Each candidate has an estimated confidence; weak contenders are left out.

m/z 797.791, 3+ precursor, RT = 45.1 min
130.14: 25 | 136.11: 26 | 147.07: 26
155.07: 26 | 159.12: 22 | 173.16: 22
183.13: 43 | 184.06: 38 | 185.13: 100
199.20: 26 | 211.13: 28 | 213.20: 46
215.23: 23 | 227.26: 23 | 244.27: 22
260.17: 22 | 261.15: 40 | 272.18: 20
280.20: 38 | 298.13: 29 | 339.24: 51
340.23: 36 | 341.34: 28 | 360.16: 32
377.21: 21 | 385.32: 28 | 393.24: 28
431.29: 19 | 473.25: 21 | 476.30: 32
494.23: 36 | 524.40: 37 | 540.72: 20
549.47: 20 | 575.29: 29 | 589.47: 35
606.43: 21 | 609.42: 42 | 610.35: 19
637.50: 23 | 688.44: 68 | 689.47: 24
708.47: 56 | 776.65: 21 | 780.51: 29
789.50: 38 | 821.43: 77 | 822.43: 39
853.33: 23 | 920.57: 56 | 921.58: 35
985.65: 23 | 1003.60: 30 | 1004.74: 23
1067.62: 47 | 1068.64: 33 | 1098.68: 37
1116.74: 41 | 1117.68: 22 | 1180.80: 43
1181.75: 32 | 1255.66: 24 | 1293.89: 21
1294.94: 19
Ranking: {"VIGDFGVPISILIM(ox)VLVDSFIK": "very high, 99%"}
Modified residues: oxidation on M14; Calculated monoisotopic mass: 2390.3535 Da; Matched intensity: 50%; Bond coverage: 16 of 21; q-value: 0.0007; Protein: Band 3 anion transport protein (Slc4a1, P04919); Protein positions: 622-643; Species: Mus musculus; Precursor neutral mass: 2390.351 Da
Peak annotations: 147.07 (y1 +K) | 260.17 (y2 +I) | 494.23 (y4 +SF) | 609.42 (y5 +D) | 708.47 (y6 +V) | 821.43 (y7 +L) | 920.57 (y8 +V) | 1067.62 (y9 +M(ox)) | 1180.80 (y10 +I) | 1293.89 (y11 +L) | 213.20 (b2 +VI) | 385.32 (b4 +GD) | 589.47 (b6 +FG) | 688.44 (b7 +V) | 393.24 (b8^2 +P) | 985.65 (b10 +IS) | 1098.68 (b11 +I) | 606.43 (b12^2 +L) | 130.14 (y1-NH3) | 185.13 (a2) | 610.35 (y5 M+1) | 689.47 (b7 M+1) | 822.43 (y7 M+1) | 921.58 (y8 M+1) | 1068.64 (y9 M+1) | 1181.75 (y10 M+1) | 1294.94 (y11 M+1)

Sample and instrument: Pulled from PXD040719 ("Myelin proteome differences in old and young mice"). Source species: Mus musculus. Conditions of this sample: strain: C57BL/6J; material: sciatic nerve myelin fraction (pooled nerves); extract: myelin isolated by sucrose gradient ultracentrifugation. The proteins had been digested by trypsin. Spectra from Orbitrap Fusion Lumos, fragmentation method HCD. Fragment tolerance: 0.5 m/z.